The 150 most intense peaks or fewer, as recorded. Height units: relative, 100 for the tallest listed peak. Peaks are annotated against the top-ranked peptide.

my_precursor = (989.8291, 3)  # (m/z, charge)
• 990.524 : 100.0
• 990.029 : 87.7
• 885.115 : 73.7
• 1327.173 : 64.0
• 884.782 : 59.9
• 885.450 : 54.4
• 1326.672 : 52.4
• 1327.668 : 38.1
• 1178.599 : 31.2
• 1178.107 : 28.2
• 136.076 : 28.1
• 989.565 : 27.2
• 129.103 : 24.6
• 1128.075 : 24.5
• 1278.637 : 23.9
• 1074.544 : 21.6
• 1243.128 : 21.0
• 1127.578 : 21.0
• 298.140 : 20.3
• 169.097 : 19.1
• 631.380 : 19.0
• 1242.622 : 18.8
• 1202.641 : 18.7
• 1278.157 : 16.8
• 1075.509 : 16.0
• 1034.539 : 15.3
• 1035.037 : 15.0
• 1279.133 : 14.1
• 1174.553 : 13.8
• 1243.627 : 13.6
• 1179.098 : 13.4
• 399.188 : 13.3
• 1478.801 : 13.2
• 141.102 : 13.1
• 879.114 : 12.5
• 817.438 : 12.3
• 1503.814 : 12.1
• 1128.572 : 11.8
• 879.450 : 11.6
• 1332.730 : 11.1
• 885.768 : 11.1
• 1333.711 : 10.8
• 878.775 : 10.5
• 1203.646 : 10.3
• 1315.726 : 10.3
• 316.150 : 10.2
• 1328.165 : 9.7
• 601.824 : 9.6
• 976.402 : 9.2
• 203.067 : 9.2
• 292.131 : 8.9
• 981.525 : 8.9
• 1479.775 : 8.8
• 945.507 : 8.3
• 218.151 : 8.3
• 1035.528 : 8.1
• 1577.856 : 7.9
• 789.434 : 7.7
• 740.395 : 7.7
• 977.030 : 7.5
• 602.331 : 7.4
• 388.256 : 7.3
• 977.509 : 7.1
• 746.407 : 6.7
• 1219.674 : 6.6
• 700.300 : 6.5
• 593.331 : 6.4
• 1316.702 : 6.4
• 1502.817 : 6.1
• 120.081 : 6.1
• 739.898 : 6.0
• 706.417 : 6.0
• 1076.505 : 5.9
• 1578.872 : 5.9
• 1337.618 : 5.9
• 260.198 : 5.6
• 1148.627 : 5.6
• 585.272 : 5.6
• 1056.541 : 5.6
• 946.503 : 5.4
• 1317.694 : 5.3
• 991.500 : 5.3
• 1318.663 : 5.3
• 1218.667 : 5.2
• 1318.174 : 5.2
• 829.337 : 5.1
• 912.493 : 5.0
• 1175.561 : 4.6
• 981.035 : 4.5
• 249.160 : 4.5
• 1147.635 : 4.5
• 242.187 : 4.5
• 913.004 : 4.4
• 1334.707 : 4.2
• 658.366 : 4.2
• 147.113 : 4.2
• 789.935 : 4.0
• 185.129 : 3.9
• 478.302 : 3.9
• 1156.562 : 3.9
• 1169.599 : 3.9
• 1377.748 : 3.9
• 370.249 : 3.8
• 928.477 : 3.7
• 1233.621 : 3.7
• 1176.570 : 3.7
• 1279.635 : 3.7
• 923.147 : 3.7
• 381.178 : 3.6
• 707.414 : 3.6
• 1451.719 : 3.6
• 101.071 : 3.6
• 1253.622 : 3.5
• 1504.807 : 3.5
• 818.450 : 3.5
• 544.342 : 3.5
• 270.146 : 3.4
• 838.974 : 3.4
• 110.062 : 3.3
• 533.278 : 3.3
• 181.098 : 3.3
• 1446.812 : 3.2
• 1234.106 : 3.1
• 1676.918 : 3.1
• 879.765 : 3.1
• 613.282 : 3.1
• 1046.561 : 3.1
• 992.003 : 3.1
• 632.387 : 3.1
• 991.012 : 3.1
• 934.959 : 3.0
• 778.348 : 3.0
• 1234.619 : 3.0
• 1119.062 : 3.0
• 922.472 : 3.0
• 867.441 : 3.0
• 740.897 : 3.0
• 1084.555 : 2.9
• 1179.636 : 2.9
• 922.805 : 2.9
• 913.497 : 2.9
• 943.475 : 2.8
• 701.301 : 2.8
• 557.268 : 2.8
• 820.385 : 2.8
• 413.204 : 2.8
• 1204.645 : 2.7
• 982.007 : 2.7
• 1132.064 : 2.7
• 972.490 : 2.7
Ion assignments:
101.071  immonium Q
120.081  immonium F
129.103  y(1)-H2O
136.076  immonium Y
141.102  PA-CO internal
147.113  y(1)
169.097  PA internal
203.067  b(2)
242.187  y(2)-H2O
260.198  y(2)
298.140  b(3)-H2O
316.150  b(3)
370.249  y(3)-H2O
388.256  y(3)
399.188  PAET internal
413.204  b(4)
544.342  y(5)
585.272  PAETW internal
601.824  y(11)²⁺
602.331  y(11)²⁺ isotope
613.282  b(6)
631.380  y(6)
632.387  y(6) isotope
658.366  y(12)²⁺
700.300  PAETWD internal
701.301  PAETWD internal isotope
739.898  y(13)²⁺
740.395  y(13)²⁺ isotope
740.897  y(13)²⁺ 2nd isotope
746.407  y(7)
789.434  y(14)²⁺
789.935  y(14)²⁺ isotope
817.438  y(8)
838.974  y(15)²⁺
884.782  y(23)³⁺
885.115  y(23)³⁺ isotope
885.450  y(23)³⁺ 2nd isotope
912.493  y(16)²⁺
922.472  y(24)³⁺
922.805  y(24)³⁺ isotope
923.147  y(24)³⁺ 2nd isotope
928.477  y(9)-NH3
945.507  y(9)
946.503  y(9) isotope
977.030  y(17)²⁺
1034.539  y(18)²⁺
1035.037  y(18)²⁺ isotope
1056.541  y(10)-H2O
1074.544  y(10)
1119.062  y(19)-NH3²⁺
1127.578  y(19)²⁺
1128.075  y(19)²⁺ isotope
1128.572  y(19)²⁺ 2nd isotope
1169.599  y(20)-NH3²⁺
1178.107  y(20)²⁺
1178.599  y(20)²⁺ isotope
1179.098  y(20)²⁺ 2nd isotope
1202.641  y(11)
1203.646  y(11) isotope
1204.645  y(11) 2nd isotope
1233.621  y(21)-H2O²⁺
1234.106  y(21)-NH3²⁺
1242.622  y(21)²⁺
1243.128  y(21)²⁺ isotope
1243.627  y(21)²⁺ 2nd isotope
1278.157  y(22)²⁺
1315.726  y(12)
1318.174  y(23)-NH3²⁺
1326.672  y(23)²⁺
1327.173  y(23)²⁺ isotope
1327.668  y(23)²⁺ 2nd isotope
1328.165  y(23)²⁺ 3rd isotope
1478.801  y(13)
1577.856  y(14)
1578.872  y(14) isotope
1676.918  y(15)
Best match: SDIPAETWDEFVVYIKEQADSGVQLK
Assignment confidence: 0.99
Other candidates: n/a
Modifications: none | Elemental formula: C134H203N31O45 | Calculated monoisotopic mass: 2966.4549 Da | Measured neutral mass: 2966.465 Da | Order taken from the database: S1-D2, G22-V23

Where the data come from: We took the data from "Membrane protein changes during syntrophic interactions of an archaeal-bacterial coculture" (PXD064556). The study covers Nitratidesulfovibrio vulgaris str. Hildenborough and Methanococcus maripaludis S2. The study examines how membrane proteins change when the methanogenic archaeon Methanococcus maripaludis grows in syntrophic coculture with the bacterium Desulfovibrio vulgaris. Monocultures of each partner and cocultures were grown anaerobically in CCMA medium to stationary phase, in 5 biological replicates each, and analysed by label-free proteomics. Experimental condition: treatment: monoculture; material: whole cells; medium: CCMA medium, anaerobic, 37 °C; time: stationary phase. The digestion used trypsin. Peptides were fragmented with HCD and the spectra were recorded on Orbitrap Exploris 480.